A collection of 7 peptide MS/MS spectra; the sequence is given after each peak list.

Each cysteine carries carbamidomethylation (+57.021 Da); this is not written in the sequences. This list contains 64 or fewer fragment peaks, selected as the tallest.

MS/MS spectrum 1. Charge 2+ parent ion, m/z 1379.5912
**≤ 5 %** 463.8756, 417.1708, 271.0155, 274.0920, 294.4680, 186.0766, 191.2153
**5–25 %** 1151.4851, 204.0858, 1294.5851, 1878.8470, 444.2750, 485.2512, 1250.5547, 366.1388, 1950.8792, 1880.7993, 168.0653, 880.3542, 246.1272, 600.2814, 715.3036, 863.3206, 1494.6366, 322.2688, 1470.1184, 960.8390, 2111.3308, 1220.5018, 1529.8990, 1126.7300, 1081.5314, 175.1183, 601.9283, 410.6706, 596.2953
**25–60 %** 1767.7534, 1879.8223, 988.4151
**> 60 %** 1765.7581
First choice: CIGDESFALGSQNEVYCLDDFYR
Est. probability: 0.90
PTMs: only the fixed ones | Theoretical neutral mass: 2757.1687 Da | From protein: Filamin-binding LIM protein 1 (FBLIM1, Q8WUP2) | Position in protein: 275-297
Ion assignments: 175.12: y1, 246.13: a2, 485.25: y3, 600.28: y4, 715.30: y5, 880.35: b8, 988.42: y7, 1151.49: y8, 1250.55: y9, 1765.76: y14, 1878.85: y15

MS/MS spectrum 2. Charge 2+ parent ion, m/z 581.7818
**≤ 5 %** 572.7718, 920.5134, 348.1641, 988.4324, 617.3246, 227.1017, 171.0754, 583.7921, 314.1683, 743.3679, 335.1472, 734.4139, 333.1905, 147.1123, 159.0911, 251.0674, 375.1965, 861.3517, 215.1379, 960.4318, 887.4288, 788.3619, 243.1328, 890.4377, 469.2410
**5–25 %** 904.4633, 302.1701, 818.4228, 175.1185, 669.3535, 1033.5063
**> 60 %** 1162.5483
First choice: EEMRLEAER
Est. probability: 0.98
PTMs: none | Theoretical neutral mass: 1161.5448 Da | From protein: Caldesmon (CALD1, Q05682) | Position in protein: 16-24
Ion assignments: 175.12: y1, 375.20: y3, 572.77: p-H2O^2+, 617.32: y5, 788.36: b6, 887.43: y7-NH3, 904.46: y7, 988.43: b8, 1033.51: y8, 1162.55: p

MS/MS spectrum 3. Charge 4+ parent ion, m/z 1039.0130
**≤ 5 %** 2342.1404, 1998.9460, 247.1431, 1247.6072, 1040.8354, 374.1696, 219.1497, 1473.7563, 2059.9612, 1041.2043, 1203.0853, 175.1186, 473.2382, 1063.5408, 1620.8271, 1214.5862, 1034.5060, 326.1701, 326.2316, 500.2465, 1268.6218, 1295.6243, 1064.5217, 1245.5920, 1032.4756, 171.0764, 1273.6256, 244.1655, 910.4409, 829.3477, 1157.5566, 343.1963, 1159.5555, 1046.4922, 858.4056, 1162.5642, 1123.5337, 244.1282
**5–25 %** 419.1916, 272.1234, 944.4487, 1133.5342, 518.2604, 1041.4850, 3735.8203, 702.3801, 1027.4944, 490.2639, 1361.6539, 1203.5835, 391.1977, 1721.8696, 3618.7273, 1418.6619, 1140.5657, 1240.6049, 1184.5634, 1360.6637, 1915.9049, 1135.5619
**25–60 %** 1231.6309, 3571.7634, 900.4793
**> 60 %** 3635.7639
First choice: GDVFVPM(ox)ESRPDVVLQGNQM(ox)SITFLEPAYPTPGHVHR
Est. probability: 0.90
PTMs: oxidation on M7 and oxidation on M20 | Theoretical neutral mass: 4152.0197 Da | From protein: Laminin subunit alpha-5 (LAMA5, O15230) | Position in protein: 1723-1759
Ion assignments: 175.12: y1, 219.15: int(VF-CO), 244.13: a3, 247.14: int(VF), 272.12: b3, 391.20: a4, 419.19: b4, 490.26: a5, 500.25: b5-H2O, 518.26: b5, 702.38: y6, 900.48: y8, 1034.51: p-H2O^4+, 1063.54: y9, 1231.63: y11, 1360.66: y12, 1473.76: y13, 1620.83: y14, 1721.87: y15, 3571.76: y32-CH4SO, 3618.73: y32-NH3, 3635.76: y32

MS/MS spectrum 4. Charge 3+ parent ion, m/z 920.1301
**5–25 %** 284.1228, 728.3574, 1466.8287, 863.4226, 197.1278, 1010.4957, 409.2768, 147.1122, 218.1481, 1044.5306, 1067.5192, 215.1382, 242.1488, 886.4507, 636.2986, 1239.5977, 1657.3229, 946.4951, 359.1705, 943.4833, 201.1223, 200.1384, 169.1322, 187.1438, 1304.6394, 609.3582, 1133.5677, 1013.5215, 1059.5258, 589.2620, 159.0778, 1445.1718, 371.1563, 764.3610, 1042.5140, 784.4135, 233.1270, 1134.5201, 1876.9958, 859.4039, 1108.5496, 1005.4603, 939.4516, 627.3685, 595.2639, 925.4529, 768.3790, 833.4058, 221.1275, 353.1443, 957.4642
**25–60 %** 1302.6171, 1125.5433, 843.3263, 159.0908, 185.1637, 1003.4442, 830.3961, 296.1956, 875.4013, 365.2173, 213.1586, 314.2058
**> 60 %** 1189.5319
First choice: IVTIAEPFNTELQLWQM(ox)ESFFAK
Est. probability: 0.99
PTMs: oxidation on M17 | Theoretical neutral mass: 2757.3724 Da | From protein: Glutamyl aminopeptidase (ENPEP, Q07075) | Position in protein: 892-914
Ion assignments: 147.11: y1, 159.09: Imm-W, 185.16: a2, 187.14: int(TI-CO), 197.13: int(TI-H2O), 200.14: y2-H2O, 201.12: y2-NH3, 213.16: b2, 215.14: int(TI), 218.15: y2, 242.15: int(LQ), 296.20: b3-H2O, 314.21: b3, 359.17: int(PFN), 365.22: y3, 409.28: b4-H2O, 589.26: int(PFNTE), 595.26: y9^2+, 609.36: b6-H2O, 627.37: b6, 728.36: y6, 875.40: y7, 939.45: y8-CH4SO, 1003.44: y8, 1189.53: y9, 1302.62: y10

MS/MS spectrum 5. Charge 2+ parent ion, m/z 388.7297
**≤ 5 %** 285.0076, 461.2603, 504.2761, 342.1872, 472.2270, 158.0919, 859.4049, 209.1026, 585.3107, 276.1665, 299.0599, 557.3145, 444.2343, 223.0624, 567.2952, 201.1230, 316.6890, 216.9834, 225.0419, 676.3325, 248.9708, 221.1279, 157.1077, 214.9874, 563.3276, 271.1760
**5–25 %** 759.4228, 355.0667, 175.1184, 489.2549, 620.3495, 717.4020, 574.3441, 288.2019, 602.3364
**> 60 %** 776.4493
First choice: RGPPPPR
Est. probability: 0.90
PTMs: none | Theoretical neutral mass: 775.4453 Da
Ion assignments: 157.11: y1-H2O, 158.09: y1-NH3, 175.12: y1, 563.33: y5, 574.34: a6, 585.31: b6-NH3, 602.34: b6, 620.35: y6, 776.45: p

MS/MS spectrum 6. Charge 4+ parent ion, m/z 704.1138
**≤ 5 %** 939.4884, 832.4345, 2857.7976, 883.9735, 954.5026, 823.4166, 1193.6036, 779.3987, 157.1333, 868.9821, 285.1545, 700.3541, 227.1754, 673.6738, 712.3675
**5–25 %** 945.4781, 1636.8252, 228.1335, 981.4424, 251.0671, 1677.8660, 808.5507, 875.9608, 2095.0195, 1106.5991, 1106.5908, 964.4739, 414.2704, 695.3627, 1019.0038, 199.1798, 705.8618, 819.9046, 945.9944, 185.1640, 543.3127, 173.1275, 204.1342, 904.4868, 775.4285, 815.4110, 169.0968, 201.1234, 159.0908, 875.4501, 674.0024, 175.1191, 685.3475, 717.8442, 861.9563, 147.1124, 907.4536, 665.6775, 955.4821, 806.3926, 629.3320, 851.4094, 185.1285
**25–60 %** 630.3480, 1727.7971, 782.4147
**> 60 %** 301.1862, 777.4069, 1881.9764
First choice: VQGLEGPRKDLEEAGGLGTEFSELPGK
Est. probability: 0.90
PTMs: none | Theoretical neutral mass: 2812.4243 Da | From protein: Nestin (NES, P48681) | Position in protein: 1134-1160
Ion assignments: 147.11: y1, 204.13: y2, 228.13: b2, 285.15: b3, 301.19: y3, 414.27: y4, 543.31: y5, 630.35: y6, 777.41: y7, 875.45: b17^2+, 945.48: b19-H2O^2+, 954.50: b19^2+, 1019.00: b20^2+, 1636.83: b16

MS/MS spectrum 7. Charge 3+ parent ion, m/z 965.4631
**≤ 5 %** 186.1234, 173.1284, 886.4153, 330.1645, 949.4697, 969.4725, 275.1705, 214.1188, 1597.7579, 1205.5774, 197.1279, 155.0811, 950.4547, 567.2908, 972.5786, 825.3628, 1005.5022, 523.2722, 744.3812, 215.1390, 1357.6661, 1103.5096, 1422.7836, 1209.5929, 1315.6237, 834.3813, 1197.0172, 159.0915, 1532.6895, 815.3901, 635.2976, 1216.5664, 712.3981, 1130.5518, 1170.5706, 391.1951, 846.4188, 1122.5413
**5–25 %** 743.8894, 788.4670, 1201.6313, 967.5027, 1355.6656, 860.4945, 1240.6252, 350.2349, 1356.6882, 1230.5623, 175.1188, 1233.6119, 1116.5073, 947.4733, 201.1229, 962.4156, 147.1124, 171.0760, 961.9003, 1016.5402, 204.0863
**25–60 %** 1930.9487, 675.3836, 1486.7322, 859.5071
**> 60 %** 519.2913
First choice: FGSAM(ox)AHLGDLNQDGYNDIAIGVPFAGK
Est. probability: 0.90
PTMs: oxidation on M5 | Theoretical neutral mass: 2893.3705 Da | From protein: Integrin alpha-8 (ITGA8, P53708) | Position in protein: 386-413
Ion assignments: 147.11: y1, 186.12: y2-H2O, 275.17: y3, 519.29: y5, 675.38: y7, 788.47: y8, 859.51: y9, 961.90: b18^2+, 972.58: y10, 1116.51: b11, 1230.56: b12

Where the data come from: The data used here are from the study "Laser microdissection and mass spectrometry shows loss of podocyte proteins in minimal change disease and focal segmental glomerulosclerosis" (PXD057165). The specimen is from Homo sapiens. Digestion: trypsin. Instrument for these spectra: Q Exactive.